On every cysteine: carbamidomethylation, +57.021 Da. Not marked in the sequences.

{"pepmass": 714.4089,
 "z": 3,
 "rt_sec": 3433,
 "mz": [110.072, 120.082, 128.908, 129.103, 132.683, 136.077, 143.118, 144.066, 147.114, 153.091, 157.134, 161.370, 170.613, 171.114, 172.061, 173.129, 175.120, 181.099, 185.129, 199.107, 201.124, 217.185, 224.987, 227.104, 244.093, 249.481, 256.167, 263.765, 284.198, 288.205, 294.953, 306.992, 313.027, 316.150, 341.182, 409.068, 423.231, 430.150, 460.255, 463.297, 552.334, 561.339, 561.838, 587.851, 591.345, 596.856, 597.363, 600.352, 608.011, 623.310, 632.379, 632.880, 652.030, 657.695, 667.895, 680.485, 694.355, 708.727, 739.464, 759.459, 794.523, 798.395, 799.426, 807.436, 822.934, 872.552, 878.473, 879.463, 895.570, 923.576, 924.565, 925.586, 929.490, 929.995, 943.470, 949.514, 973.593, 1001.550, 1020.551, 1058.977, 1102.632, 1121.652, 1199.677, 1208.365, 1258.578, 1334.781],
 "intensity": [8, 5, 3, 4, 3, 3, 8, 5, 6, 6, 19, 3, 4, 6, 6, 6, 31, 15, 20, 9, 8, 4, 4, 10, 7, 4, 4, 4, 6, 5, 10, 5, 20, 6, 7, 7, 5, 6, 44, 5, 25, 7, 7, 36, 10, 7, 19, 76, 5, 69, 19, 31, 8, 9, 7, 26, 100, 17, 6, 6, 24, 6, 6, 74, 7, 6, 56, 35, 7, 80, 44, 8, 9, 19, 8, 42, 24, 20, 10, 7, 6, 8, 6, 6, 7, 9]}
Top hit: [Acetyl]-KVLPIINEATAAAIAYGLDR
Estimated probability: 90%
Runners-up: none in contention
Elemental formula: C97H161N25O29; Share of listed intensity explained: 47%; Bond coverage: 9 of 19; Precursor neutral mass: 2140.205 Da; Residues the ladder does not order: V2-T10, G17-D19
Ion assignments:
* 136.077 = Imm-Y
* 143.118 = a1
* 157.134 = int(AI-CO)
* 171.114 = b1
* 175.120 = y1
* 185.129 = int(AI)
* 244.093 = int(NE)
* 256.167 = int(AAI)
* 460.255 = y4
* 463.297 = b4-NH3
* 552.334 = b10-H2O++
* 561.339 = b10++
* 561.838 = b10++ M+1
* 587.851 = b11-H2O++
* 596.856 = b11++
* 623.310 = y5
* 632.379 = b12++
* 667.895 = b13++
* 694.355 = y6
* 708.727 = prec-NH3+++
* 807.436 = y7
* 822.934 = y16-NH3++
* 878.473 = y8
* 949.514 = y9
* 1020.551 = y10
* 1121.652 = b10
* 1334.781 = b13

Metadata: Taxonomy: Homo sapiens. Fragmentation | HCD.